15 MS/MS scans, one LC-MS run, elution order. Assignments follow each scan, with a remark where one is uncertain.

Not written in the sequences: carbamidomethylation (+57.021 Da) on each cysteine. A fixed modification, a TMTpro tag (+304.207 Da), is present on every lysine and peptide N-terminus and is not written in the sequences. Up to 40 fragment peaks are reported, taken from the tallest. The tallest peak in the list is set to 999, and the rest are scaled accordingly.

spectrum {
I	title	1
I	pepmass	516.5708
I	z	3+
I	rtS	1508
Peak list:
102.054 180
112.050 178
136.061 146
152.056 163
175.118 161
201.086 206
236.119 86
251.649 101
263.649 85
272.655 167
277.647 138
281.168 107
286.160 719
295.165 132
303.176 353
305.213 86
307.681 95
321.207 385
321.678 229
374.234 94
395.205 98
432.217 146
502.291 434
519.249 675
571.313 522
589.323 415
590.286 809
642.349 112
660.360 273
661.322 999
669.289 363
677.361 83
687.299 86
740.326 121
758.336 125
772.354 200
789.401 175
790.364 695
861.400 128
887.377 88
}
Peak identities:
175.118  y1
303.176  y2
432.217  y3
519.249  y4
590.286  y5
661.322  y6
790.364  y7
861.400  y8
687.299  b3
758.336  b4
887.377  b5
772.354  y7-H2O
502.291  b2-H3PO4
589.323  b3-H3PO4
669.289  b3-H2O
660.360  b4-H3PO4
740.326  b4-H2O
789.401  b5-H3PO4
201.086  internal-AE
102.054  imm E
305.213  cleaved tag
Match: S[Phospho]QSAEAASEQR
Estimated confidence: 0.99

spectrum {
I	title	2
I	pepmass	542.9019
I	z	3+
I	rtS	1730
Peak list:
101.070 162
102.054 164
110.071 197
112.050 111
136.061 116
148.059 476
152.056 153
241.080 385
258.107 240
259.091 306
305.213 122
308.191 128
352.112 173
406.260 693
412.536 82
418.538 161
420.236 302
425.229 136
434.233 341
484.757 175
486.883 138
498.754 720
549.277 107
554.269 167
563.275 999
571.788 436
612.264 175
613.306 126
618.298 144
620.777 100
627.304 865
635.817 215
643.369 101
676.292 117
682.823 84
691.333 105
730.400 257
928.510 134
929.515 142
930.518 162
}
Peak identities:
148.059  y1
406.260  b1
612.264  b8^2
676.292  b9^2
258.107  y2-H2O
259.091  y2-NH3
643.369  b4-H2O
730.400  b5-H3PO4
434.233  b6-H3PO4^2
498.754  b7-H3PO4^2
563.275  b8-H3PO4^2
627.304  b9-H3PO4^2
691.333  b10-H3PO4^2
101.070  imm Q
102.054  imm E
110.071  imm H
305.213  cleaved tag
Match: TPSAS[Phospho]HEEQQE
Estimated confidence: 0.55
Other possibilities: TPS[Phospho]ASHEEQQE 0.40
The doubt is over which residue is modified.

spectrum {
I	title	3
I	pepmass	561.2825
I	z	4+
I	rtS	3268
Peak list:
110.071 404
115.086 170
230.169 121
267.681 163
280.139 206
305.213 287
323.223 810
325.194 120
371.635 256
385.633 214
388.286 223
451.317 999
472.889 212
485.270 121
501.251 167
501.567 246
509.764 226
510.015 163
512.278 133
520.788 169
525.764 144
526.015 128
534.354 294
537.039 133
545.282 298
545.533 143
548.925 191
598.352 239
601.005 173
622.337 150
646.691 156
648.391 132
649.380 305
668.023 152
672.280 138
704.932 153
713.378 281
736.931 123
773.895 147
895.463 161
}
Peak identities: none made
Match: no reliable match

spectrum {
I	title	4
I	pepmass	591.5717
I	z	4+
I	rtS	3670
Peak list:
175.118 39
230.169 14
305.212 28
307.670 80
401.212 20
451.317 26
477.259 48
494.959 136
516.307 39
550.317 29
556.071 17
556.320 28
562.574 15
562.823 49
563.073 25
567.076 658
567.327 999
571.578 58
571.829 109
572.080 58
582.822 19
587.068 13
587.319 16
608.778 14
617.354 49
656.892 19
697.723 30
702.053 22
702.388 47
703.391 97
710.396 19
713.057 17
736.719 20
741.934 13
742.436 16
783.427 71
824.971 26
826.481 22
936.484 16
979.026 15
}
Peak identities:
175.118  y1
401.212  y3
307.670  y5^2
477.259  y8^2
741.934  y10^2
494.959  y10^3
516.307  b2
617.354  b3
936.484  y8-NH3
824.971  y12-H3PO4^2
783.427  b5-H3PO4
656.892  b7-H3PO4^2
826.481  b10-H3PO4^2
567.076  precursor-H3PO4^4
587.068  precursor-H2O^4
587.319  precursor-NH3^4
305.212  cleaved tag
567.327  precursor-H3PO4^4+i
742.436  y10^2+i
Match: PNTPS[Phospho]PKPLEGRPER
Estimated confidence: 0.99

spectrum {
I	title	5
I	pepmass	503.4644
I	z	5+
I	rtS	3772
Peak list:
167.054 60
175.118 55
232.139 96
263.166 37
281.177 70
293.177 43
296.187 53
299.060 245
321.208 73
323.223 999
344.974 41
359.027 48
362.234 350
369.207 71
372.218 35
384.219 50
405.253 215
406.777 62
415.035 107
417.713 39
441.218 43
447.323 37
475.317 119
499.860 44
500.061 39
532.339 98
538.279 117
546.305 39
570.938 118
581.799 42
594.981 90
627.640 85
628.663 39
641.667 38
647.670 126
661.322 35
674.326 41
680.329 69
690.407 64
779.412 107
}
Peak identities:
175.118  y1
441.218  y3
779.412  y6
570.938  y13^3
627.640  y15^3
661.322  y16^3
680.329  y17^3
362.234  b1
475.317  b2
532.339  b3
690.407  b5
447.323  a2
499.860  precursor-H2O^5
500.061  precursor-NH3^5
Match: GLGTGLPERPRES[Phospho]PQLHER
Estimated confidence: 0.80
Other possibilities: none of these 0.20

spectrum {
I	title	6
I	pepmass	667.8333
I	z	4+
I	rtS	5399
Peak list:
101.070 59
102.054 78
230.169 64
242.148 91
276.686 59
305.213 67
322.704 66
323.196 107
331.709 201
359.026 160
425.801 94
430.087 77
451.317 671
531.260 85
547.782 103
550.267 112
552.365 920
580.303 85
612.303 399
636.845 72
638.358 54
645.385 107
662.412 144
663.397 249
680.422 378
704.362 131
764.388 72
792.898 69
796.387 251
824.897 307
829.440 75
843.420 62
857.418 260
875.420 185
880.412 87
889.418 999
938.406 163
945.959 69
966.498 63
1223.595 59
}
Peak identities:
451.317  y1
552.365  y2
276.686  y2^2
680.422  y3
829.440  b4
966.498  b5
547.782  b6^2
1223.595  b7
612.303  b7^2
704.362  b9^2
938.406  b13^2
662.412  y3-H2O
663.397  y3-NH3
331.709  y3-H2O^2
796.387  b11-H3PO4^2
824.897  b12-H3PO4^2
889.418  b13-H3PO4^2
945.959  b14-H3PO4^2
242.148  internal-IQ
101.070  imm Q
102.054  imm E
305.213  cleaved tag
Match: YM[Oxidation]LTHQELAS[Phospho]DGEIQTK
Estimated confidence: 0.98

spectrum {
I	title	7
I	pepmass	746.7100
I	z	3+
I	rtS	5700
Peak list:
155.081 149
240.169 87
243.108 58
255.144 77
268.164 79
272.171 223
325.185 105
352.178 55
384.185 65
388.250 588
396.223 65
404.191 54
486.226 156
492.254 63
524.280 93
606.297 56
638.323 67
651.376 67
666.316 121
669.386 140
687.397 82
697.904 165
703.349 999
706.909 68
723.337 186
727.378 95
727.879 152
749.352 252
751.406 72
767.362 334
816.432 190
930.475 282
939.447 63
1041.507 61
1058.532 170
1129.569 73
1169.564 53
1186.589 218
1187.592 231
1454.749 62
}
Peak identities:
272.171  y2
492.254  y4
606.297  y5
703.349  y6
352.178  y6^2
816.432  y7
930.475  y8
1058.532  y9
1129.569  y10
1186.589  y11
727.378  y14^2
486.226  b1
939.447  b6
255.144  y2-NH3
1041.507  y9-NH3
1169.564  y11-NH3
666.316  b3-H2O
687.397  b4-H3PO4
767.362  b4-H2O
155.081  internal-PG
243.108  internal-QN
268.164  internal-PGL
325.185  internal-NLP
396.223  internal-PGLGA
524.280  internal-PGLGAQ
727.879  y14^2+i
1187.592  y11+i
Match: T[Phospho]PTTPGLGAQNLPNGYPR
Estimated confidence: 0.99

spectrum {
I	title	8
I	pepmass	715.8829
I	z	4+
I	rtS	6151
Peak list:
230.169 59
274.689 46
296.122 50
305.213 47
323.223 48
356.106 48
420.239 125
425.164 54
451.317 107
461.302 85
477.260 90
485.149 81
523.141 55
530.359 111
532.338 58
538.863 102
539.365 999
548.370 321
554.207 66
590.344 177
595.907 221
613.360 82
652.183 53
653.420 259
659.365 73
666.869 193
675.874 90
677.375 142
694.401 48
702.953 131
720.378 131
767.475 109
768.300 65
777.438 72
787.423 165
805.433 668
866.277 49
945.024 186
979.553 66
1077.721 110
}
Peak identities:
451.317  y1
548.370  y2
274.689  y2^2
1077.721  y4
539.365  y4^2
595.907  y5^2
653.420  y6^2
702.953  y7^2
767.475  y8^2
420.239  b1
477.260  b2
590.344  b3
530.359  y2-H2O
979.553  y12-H2O^2
787.423  b5-H3PO4
305.213  cleaved tag
Match: N[Deamidated]GLS[Phospho]QPSEEEVDIPKPK
Estimated confidence: 0.90

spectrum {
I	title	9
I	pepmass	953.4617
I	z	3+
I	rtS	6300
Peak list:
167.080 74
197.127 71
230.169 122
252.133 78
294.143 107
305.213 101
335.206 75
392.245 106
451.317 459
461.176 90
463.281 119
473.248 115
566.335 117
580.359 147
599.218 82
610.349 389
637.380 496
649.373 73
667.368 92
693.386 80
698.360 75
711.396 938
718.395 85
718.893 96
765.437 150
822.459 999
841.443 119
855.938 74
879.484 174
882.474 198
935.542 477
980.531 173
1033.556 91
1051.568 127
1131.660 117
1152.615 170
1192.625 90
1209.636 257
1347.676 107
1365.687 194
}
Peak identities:
451.317  y1
580.359  y2
637.380  y3
765.437  y4
822.459  y5
935.542  y6
1131.660  y8
566.335  y8^2
698.360  y10^2
392.245  b1
463.281  b2
610.349  b3
711.396  b4
879.484  b6
980.531  b7
1051.568  b8
1152.615  b9
1209.636  b10
649.373  y10-H3PO4^2
693.386  b4-H2O
1033.556  b8-H2O
1365.687  b12-H3PO4
197.127  internal-PV
461.176  internal-PS[Phospho]PV
305.213  cleaved tag
Match: SAFTPATATGSS[Phospho]PS[Phospho]PVLGQGEK
Estimated confidence: 0.90
Other possibilities: SAFTPATATGS[Phospho]SPS[Phospho]PVLGQGEK 0.10
The doubt is over which residue is modified.

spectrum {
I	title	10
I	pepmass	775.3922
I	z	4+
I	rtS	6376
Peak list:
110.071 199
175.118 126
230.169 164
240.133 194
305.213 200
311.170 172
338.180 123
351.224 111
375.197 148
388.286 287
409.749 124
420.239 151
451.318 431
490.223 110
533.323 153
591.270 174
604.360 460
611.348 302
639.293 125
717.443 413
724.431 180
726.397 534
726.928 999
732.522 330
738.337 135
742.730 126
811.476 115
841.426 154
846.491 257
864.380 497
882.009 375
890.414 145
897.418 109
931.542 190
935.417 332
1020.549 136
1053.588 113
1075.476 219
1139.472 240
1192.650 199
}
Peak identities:
175.118  y1
375.197  y3
490.223  y4
591.270  y5
738.337  y6
420.239  b1
533.323  b2
604.360  b3
717.443  b4
1020.549  b7
726.928  b8^2
846.491  b11^2
882.009  b12^2
931.542  b13^2
864.380  y8-H3PO4
935.417  y9-H3PO4
1139.472  y11-H3PO4
240.133  internal-PAA
311.170  internal-PAAA
305.213  cleaved tag
Match: DIAITSDKPAAAVGM[Oxidation]AGS[Phospho]FTDAER
Estimated confidence: 0.90

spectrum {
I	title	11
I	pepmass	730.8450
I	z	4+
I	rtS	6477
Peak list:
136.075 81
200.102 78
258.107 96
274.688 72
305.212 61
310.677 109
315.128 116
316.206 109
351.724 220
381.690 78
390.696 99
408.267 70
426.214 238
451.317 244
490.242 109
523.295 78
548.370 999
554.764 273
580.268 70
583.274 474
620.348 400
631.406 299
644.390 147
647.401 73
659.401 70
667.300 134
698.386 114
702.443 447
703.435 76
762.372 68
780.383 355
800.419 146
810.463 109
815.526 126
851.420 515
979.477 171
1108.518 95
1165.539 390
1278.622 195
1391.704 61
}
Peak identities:
1108.518  y9
554.764  y9^2
1165.539  y10
583.274  y10^2
1278.622  y11
Match: AQRCPPNEHSCLGTELCVPM[Oxidation]SR selected as M+1
Estimated confidence: 0.30
Other possibilities: none of these 0.70

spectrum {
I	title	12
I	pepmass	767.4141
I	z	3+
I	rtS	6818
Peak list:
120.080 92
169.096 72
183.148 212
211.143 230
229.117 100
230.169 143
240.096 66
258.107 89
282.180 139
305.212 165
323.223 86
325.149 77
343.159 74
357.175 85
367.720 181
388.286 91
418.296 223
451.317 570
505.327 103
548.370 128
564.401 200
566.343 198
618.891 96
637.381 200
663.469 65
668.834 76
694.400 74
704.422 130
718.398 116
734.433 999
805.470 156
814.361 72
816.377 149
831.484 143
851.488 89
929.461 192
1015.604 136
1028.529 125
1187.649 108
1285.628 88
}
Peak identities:
451.317  y1
566.343  y2
637.381  y3
734.433  y4
367.720  y4^2
805.470  y5
1015.604  y7
418.296  b1
505.327  b2
816.377  b5
929.461  b6
1028.529  b7
1285.628  b9
718.398  b5-H3PO4
831.484  b6-H3PO4
1187.649  b9-H3PO4
169.096  internal-AP
183.148  internal-PL-CO
211.143  internal-PL
229.117  internal-VE
240.096  internal-EQ-H2O
258.107  internal-EQ
282.180  internal-PLA
357.175  internal-VEQ
305.212  cleaved tag
Match: ISS[Phospho]SGIVEQPLAPADK
Estimated confidence: 0.65
Other possibilities: ISSS[Phospho]GIVEQPLAPADK 0.35
The doubt is over which residue is modified.

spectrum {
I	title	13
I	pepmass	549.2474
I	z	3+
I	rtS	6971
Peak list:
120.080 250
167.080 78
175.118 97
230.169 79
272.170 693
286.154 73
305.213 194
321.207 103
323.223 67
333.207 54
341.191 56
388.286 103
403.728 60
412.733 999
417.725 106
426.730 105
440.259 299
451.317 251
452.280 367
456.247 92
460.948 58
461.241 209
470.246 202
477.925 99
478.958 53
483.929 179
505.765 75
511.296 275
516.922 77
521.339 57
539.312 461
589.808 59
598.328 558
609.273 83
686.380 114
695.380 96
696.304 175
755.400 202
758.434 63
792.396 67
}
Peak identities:
175.118  y1
272.170  y2
609.273  y5
696.304  y6
452.280  b1
539.312  b2
686.380  b3
341.191  y3-H3PO4
440.259  y4-H3PO4
511.296  y5-H3PO4
598.328  y6-H3PO4
695.380  y7-H3PO4
755.400  b4-H3PO4
120.080  imm F
305.213  cleaved tag
Match: FSFS[Phospho]PSAVS[Phospho]PR
Estimated confidence: 0.98

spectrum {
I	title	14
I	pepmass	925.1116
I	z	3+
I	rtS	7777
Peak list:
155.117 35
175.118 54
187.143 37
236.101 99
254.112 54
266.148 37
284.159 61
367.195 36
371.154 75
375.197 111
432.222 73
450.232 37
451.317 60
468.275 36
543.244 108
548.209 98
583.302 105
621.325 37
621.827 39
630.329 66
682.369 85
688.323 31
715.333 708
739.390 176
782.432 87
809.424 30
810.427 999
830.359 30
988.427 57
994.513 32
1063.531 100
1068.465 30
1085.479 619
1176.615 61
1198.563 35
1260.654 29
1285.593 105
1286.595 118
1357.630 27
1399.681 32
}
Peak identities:
175.118  y1
375.197  y3
715.333  y6
830.359  y7
988.427  y9
1085.479  y10
543.244  y10^2
1198.563  y11
1285.593  y12
468.275  b1
583.302  b2
682.369  b3
739.390  b4
810.427  b5
994.513  b7
1063.531  b8-H3PO4
1176.615  b9-H3PO4
1357.630  b10-H2O
782.432  a5
371.154  internal-PGTD
1286.595  y12+i
Match: YDVGAPSS[Phospho]ITISLPGTDPQDAER
Estimated confidence: 0.90
Other possibilities: YDVGAPS[Phospho]SITISLPGTDPQDAER 0.05
The doubt is over which residue is modified.

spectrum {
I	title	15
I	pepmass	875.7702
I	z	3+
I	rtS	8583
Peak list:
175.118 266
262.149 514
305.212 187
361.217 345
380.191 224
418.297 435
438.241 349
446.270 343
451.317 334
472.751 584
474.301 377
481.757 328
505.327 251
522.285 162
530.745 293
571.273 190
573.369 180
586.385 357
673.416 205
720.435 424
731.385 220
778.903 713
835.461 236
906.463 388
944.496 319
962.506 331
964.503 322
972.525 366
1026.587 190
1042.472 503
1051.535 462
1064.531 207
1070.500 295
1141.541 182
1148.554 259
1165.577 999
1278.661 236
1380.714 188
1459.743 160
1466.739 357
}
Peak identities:
175.118  y1
262.149  y2
361.217  y3
474.301  y4
573.369  y5
720.435  y6
835.461  y7
964.503  y8
1051.535  y9
1165.577  y10
1278.661  y11
1466.739  y13
418.297  b1
505.327  b2
1148.554  y10-NH3
586.385  b3-H2O
673.416  b4-H3PO4
962.506  b7-H3PO4
1042.472  b7-H2O
1141.541  b8-H2O
305.212  cleaved tag
Match: ISVS[Phospho]SDSVSTLNSEDFVLVSR
Estimated confidence: 0.60
Other possibilities: ISVSS[Phospho]DSVSTLNSEDFVLVSR 0.25; IS[Phospho]VSSDSVSTLNSEDFVLVSR 0.05
The doubt is over which residue is modified.

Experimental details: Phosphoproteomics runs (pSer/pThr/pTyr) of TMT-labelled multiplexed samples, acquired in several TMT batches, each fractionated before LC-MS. TMT-labelled peptides enriched for phosphopeptides (pS/pT/pY), fractionated, analysed by LC-MS with a 180 min gradient. Sample conditions: fraction: 1. The protein sample was treated with trypsin for digestion. Fragmentation method: HCD.